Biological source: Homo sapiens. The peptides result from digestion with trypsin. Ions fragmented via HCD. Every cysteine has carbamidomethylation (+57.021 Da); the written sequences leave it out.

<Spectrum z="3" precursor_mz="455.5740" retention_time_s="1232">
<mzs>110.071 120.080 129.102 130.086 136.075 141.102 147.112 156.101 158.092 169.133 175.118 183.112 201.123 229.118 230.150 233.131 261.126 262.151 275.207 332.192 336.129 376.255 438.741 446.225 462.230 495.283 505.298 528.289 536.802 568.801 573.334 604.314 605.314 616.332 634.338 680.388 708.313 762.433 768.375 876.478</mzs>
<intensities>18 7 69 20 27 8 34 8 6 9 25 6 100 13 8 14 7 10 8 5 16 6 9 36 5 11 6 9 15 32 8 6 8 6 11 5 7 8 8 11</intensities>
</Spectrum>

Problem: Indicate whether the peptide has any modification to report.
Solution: Yes, list oxidation on M3.

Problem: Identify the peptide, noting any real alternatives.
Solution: DIM[+15.9949]LNKEETKK
Assignment confidence: 0.99

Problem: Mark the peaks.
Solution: 147.112 y1 | 275.207 y2 | 376.255 y3 | 505.298 y4 | 634.338 y5 | 762.433 y6 | 876.478 y7 | 438.741 y7++ | 495.283 y8++ | 568.801 y9++ | 229.118 b2 | 129.102 y1-H2O | 130.086 y1-NH3 | 616.332 y5-H2O | 536.802 y9-CH4SO++ | 201.123 a2 | 230.150 internal TK | 233.131 internal IM[+15.9949]-CO | 261.126 internal IM[+15.9949]

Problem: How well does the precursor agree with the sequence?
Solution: The mass error is -1.1 ppm, as the calculated m/z is 455.5745.

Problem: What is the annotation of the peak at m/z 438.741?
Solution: It is y7++ at m/z 438.741: the last 7 residues (NKEETKK), charge 2+.

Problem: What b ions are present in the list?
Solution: b2.

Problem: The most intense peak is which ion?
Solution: You are looking at a2 at m/z 201.123, which corresponds to the first 2 residues (DI), charge 1+, minus CO.